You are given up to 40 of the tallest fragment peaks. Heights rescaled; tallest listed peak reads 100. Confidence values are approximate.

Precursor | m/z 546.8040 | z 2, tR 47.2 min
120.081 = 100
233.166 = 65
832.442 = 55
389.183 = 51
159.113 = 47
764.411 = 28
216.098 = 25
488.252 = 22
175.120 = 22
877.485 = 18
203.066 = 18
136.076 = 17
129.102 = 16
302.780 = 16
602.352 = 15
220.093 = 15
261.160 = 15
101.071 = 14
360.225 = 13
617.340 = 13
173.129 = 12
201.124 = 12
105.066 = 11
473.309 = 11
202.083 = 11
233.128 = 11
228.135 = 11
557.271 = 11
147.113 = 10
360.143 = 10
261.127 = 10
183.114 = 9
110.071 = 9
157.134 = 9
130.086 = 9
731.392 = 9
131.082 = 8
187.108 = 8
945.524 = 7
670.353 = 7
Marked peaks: 147.11: y1 +K | 360.23: y3 +NV | 473.31: y4 +I | 602.35: y5 +E | 731.39: y6 +E | 832.44: y7 +T | 945.52: y8 +L | 261.16: b2 +FL | 129.10: y1-18 | 130.09: y1-17 | 233.17: a2 | 360.14: int. TEE | 120.08: imm F
Best candidate: FLTEEINVK
ID confidence: 99%
Not ruled out: nothing close
Modified residues: none | Formula: C50H81N11O16 | Calculated monoisotopic mass: 1091.5863 Da | Matched intensity: 43% | Observed mass: 1091.593 Da | Order not shown by the fragments: N7-V8

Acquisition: The study's record names Mus musculus and Rattus norvegicus. Proteolytic enzyme: trypsin. Method used for fragmentation: HCD.